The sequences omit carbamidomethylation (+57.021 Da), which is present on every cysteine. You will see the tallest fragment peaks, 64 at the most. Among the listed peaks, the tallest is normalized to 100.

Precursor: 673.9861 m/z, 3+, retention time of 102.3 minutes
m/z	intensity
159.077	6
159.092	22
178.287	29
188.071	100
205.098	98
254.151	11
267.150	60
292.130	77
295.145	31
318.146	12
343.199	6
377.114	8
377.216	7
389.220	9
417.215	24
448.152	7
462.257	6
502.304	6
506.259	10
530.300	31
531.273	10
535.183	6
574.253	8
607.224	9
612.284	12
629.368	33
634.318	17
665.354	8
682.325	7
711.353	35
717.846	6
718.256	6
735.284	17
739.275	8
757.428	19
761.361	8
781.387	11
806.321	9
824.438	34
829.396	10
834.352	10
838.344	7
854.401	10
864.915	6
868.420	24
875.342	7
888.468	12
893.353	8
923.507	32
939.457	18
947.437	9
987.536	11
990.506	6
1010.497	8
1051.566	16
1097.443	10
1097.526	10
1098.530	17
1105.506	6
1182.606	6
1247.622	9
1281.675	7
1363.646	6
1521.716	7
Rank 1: FFPGYVLVQMVM[Oxidation]NDASW
Assignment confidence: secure
Elemental formula: C95H134N20O25S2
Theoretical neutral mass: 2018.9270 Da
Precursor error: +4.7 ppm
Intensity explained: 53%
Observed mass: 2018.936 Da
Stretches of unproven order: P3-Y5, M12-A15
Annotation: 205.10: y1 | 292.13: y2 | 267.15: a2 | 711.35: b6 | 824.44: b7 | 629.37: int. PGYVLV | 923.51: b8 | 530.30: int. PGYVL | 295.15: b2 | 417.22: int. PGYV | 159.09: imm W | 1051.57: b9 | 318.15: int. PGY | 612.28: b5 | 1097.44: y9 | 377.11: int. M[Oxidation]ND | 739.28: y6 | 448.15: int. M[Oxidation]NDA | 1281.68: b11 | 838.34: y7 | 1182.61: b10 | 159.08: int. AS

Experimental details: organism=Escherichia coli. The sample: fraction: peptide SEC fraction 9. The proteins underwent trypsin digestion. Instrument: Orbitrap Fusion Lumos (fragmentation by HCD).